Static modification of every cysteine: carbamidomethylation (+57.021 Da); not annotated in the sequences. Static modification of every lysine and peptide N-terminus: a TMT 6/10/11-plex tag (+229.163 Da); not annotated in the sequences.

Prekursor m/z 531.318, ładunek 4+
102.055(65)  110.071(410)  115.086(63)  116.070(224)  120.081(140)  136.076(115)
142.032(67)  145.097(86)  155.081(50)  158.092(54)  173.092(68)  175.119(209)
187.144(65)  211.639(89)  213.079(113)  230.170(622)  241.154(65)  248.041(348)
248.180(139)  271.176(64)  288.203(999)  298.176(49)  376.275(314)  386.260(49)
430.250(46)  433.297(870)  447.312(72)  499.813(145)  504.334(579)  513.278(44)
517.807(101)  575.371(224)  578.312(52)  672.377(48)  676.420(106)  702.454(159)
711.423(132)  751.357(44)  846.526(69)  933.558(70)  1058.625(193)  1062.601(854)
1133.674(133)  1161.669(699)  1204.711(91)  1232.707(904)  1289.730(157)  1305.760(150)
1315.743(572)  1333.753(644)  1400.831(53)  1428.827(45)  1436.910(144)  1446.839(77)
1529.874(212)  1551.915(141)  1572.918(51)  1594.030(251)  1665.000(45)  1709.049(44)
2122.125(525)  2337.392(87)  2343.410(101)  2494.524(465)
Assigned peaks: 376.275: y1, 433.297: y2, 504.334: y3, 575.371: y4, 676.420: y5, 846.526: b3, 933.558: b4, 1062.601: b5, 1161.669: b6, 1232.707: b7, 1333.753: b8, 1446.839: b9, 1315.743: b8-H2O, 1428.827: b9-H2O, 1529.874: b10-H2O, 1133.674: a6, 1204.711: a7, 1305.760: a8, 145.097: internal AT-CO, 155.081: internal AT-H2O, 173.092: internal AT, 102.055: imm(E), 230.170: whole tag
Leading candidate: QMKSEVATLTAAGK - high, 99%
Modified residues: only the fixed ones | Molecular formula: C84[13C]12H167N20[15N]3O27S | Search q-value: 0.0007 | Source protein: ATP synthase F(1) complex subunit gamma, mitochondrial (ATP5F1C, P36542) | Residues: 113-126 | Taxon: Homo sapiens | Neutral mass: 2121.243 Da | Order not fixed by the main ion series: Q1-K3

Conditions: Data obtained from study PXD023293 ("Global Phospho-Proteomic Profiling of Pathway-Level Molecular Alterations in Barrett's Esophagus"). The biological material was derived from Homo sapiens. Pilot study mapping proteome and phosphoproteome changes in Barrett's esophagus lesions versus paired adjacent normal squamous tissue and biopsies from non-Barrett's patients. Two cohorts of ten biopsies each (discovery, deeply fractionated; validation, shallow) were TMT-multiplexed, with phosphopeptide enrichment. Recorded for this sample: material: esophageal biopsy; multiplexed: Barrett's esophagus, paired adjacent normal and non-Barrett's control biopsies. Digest: trypsin. Run on Q Exactive HF-X. Processing: isotope clusters collapsed and converted to charge 1; other peaks left as measured.